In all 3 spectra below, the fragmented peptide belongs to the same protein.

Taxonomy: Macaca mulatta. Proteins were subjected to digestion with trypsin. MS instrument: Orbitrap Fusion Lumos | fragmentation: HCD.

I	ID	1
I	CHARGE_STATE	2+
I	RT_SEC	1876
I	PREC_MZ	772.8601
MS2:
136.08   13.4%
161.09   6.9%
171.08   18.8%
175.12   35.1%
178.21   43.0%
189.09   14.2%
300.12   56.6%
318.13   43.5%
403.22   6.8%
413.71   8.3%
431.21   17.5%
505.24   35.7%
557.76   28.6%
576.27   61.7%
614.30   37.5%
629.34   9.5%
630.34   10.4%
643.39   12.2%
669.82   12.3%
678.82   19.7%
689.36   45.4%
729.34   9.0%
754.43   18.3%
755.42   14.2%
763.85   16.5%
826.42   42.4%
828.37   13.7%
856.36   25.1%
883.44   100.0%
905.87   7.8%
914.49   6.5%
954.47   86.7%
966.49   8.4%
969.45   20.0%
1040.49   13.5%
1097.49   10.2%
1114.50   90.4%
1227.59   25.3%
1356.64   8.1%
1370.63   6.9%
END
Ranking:
  STELC[Carbamidomethyl]AGHLAGGTDR [99%]
Peak assignments: 161.09 is a2, 171.08 is b2-H2O, 175.12 is y1, 189.09 is b2, 300.12 is b3-H2O, 318.13 is b3, 403.22 is a4, 413.71 is y8++, 431.21 is b4, 505.24 is y5, 557.76 is y11++, 576.27 is y6, 614.30 is y12++, 669.82 is y13-H2O++, 678.82 is y13++, 689.36 is y7, 729.34 is y14++, 763.85 is precursor-H2O++, 826.42 is y8, 828.37 is a8, 856.36 is b8, 883.44 is y9, 954.47 is y10, 969.45 is b9, 1040.49 is b10, 1114.50 is y11, 1227.59 is y12, 1356.64 is y13

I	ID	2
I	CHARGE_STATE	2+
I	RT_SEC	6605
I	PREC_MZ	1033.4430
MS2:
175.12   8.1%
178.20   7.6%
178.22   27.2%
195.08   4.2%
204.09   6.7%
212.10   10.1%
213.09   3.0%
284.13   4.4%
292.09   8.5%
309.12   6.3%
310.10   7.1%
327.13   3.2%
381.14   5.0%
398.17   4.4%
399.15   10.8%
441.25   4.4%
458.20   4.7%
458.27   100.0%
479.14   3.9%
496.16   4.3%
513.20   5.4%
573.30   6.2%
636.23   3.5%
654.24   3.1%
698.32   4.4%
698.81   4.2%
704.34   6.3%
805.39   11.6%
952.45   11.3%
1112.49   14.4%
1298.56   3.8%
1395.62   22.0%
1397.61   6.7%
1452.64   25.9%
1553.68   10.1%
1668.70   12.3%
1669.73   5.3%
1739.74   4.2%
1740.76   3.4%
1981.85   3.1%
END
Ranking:
  NPDADTGPWC[Carbamidomethyl]FTMDPSVR [99%]
Peak assignments: 175.12 is y1, 195.08 is b2-NH3, 212.10 is b2, 213.09 is int(PD), 284.13 is int(PDA), 309.12 is b3-H2O, 310.10 is b3-NH3, 327.13 is b3, 381.14 is b4-NH3, 398.17 is b4, 399.15 is int(PDAD), 441.25 is y4-NH3, 458.27 is y4, 496.16 is b5-NH3, 513.20 is b5, 573.30 is y5, 654.24 is b7-NH3, 698.32 is y11++, 704.34 is y6, 805.39 is y7, 952.45 is y8, 1112.49 is y9, 1298.56 is y10, 1395.62 is y11, 1452.64 is y12, 1553.68 is y13, 1668.70 is y14, 1739.74 is y15

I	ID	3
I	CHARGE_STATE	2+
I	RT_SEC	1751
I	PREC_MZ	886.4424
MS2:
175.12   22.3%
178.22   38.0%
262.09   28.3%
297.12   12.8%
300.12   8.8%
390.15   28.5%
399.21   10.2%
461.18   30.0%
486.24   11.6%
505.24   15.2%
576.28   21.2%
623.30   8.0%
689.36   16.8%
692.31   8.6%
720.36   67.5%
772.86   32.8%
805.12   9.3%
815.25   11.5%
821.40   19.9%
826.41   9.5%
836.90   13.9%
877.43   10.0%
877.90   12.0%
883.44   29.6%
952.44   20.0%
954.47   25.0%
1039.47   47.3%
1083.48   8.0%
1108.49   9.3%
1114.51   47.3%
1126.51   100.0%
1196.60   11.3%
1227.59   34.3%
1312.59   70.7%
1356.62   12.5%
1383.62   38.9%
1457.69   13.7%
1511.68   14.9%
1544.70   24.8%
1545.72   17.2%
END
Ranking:
  VKSTELC[Carbamidomethyl]AGHLAGGTDR [99%]
Peak assignments: 175.12 is y1, 505.24 is y5, 576.28 is y6, 689.36 is y7, 772.86 is y15++, 826.41 is y8, 836.90 is y16++, 877.43 is precursor-H2O++, 883.44 is y9, 954.47 is y10, 1114.51 is y11, 1196.60 is b11, 1227.59 is y12, 1356.62 is y13, 1457.69 is y14, 1544.70 is y15
Likely interfering peptide: TC[Carbamidomethyl]QAWSSMTPHSHSR, 2+, precursor 886.88. Ions: 262.09 is b2, 390.15 is b3, 399.21 is y3, 461.18 is b4, 486.24 is y4, 623.30 is y5, 720.36 is y6, 821.40 is y7, 952.44 is y8, 1039.47 is y9, 1126.51 is y10, 1312.59 is y11, 1383.62 is y12, 1511.68 is y13

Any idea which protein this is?
Apolipoprotein(a) (LPA, P14417).

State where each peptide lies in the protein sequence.
NPDADTGPWCFTMDPSVR (1119-1136), VKSTELCAGHLAGGTDR (1349-1365), STELCAGHLAGGTDR (1351-1365).

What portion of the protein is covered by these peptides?
35 of 1420 residues, which is 2%.